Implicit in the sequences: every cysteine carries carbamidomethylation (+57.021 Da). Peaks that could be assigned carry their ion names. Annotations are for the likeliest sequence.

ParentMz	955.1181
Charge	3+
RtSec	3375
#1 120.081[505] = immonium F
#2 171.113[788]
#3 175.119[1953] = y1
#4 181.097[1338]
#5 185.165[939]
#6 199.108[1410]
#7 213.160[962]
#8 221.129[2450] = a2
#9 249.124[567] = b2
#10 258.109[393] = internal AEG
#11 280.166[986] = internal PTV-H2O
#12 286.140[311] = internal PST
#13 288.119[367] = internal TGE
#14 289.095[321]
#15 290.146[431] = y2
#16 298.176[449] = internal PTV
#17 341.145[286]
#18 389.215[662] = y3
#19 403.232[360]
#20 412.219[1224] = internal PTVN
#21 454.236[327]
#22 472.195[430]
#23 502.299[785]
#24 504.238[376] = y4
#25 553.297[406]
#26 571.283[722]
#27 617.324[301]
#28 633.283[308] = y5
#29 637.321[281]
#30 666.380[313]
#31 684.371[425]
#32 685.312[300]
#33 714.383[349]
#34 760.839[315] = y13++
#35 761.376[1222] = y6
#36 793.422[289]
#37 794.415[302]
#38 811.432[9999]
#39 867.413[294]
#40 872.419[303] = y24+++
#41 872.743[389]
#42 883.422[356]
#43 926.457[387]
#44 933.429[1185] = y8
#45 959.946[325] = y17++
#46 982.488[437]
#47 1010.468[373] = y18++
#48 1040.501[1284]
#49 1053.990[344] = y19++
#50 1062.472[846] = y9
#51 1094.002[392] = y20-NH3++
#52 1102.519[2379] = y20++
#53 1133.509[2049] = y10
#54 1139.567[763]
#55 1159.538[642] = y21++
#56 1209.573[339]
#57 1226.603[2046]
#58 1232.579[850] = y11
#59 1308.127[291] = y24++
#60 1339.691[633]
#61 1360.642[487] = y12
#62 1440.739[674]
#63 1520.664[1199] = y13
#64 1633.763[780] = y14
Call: TFPTVNPSTGEVICQVAEGDKEDVDR
How sure: 0.99
Mods: only the fixed ones | Formula: C120H191N33O46S | Calculated monoisotopic mass: 2862.3342 Da | Precursor mass error: -0.6 ppm | Explained intensity: 46% | Cleavages seen: 19 of 25 | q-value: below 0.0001 | Taxon: Oryctolagus cuniculus | Precursor neutral mass: 2862.332 Da | Order not fixed by the main ion series: T1-F2, P3-V5, G10-V12, G19-D20
Looks chimeric with: VLAGETLSVNDPPDVLDR, 2+, precursor 955.50. Ions: b2 213.160, y3 403.232, y4 502.299, y5 617.324, y6 714.383, y7 811.432, y8 926.457, y9 1040.501, y10 1139.567, y11 1226.603, y12 1339.691, y13 1440.739

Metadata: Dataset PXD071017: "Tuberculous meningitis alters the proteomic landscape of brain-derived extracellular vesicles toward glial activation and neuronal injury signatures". Organism of origin: Oryctolagus cuniculus. Experimental condition: material: brain-derived extracellular vesicles. The digestion used trypsin. MS/MS acquired on Orbitrap Exploris 240.